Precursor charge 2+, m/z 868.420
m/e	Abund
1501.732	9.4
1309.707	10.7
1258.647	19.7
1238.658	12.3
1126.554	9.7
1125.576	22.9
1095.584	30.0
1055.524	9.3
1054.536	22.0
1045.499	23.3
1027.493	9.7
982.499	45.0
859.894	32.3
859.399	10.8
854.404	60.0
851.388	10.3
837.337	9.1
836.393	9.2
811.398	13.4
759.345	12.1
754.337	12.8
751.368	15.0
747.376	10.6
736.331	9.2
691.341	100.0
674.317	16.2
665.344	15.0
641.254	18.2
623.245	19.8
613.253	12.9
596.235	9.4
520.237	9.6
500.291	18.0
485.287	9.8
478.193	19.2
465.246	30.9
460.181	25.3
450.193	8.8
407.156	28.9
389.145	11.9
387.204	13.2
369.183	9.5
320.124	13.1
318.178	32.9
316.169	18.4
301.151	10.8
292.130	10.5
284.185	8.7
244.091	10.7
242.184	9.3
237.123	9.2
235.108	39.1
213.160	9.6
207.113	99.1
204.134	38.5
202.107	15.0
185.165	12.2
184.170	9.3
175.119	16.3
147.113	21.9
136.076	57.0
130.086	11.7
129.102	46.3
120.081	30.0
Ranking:
* SFGDAYLKYPEFNGK 0.99
Share of listed intensity explained: 72% | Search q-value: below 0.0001 | Protein: PPM-type phosphatase domain-containing protein (Esi_0136_0048, D7FJS4) | Position in protein: 303-317 | Organism: Ectocarpus siliculosus
Marked peaks: {"691.341": "y6", "207.113": "a2", "854.404": "y7", "136.076": "immonium Y", "129.102": "y1-H2O", "982.499": "y8", "235.108": "b2", "204.134": "y2", "318.178": "y3", "465.246": "y4", "1095.584": "y9", "120.081": "immonium F", "407.156": "b4", "460.181": "b5-H2O", "1045.499": "b9", "147.113": "y1", "623.245": "b6-H2O", "1258.647": "y10", "478.193": "b5", "641.254": "b6", "674.317": "y6-NH3", "751.368": "y13^2", "665.344": "y11^2", "320.124": "internal FGD", "754.337": "b7", "389.145": "b4-H2O", "130.086": "y1-NH3", "301.151": "y3-NH3", "244.091": "internal GDA", "292.130": "b3", "1027.493": "b9-H2O", "1501.732": "y13", "242.184": "internal LK", "736.331": "b7-H2O", "836.393": "y7-H2O"}

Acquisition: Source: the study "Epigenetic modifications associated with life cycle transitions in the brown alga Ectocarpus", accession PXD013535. Species sampled: Ectocarpus siliculosus. Conditions of this sample: strain: Ec32; material: histones from isolated nuclei; extract: acid-extracted histones, SDS-PAGE gel band, protease digest. The peptides result from digestion with trypsin. Acquired on Q Exactive HF-X with HCD.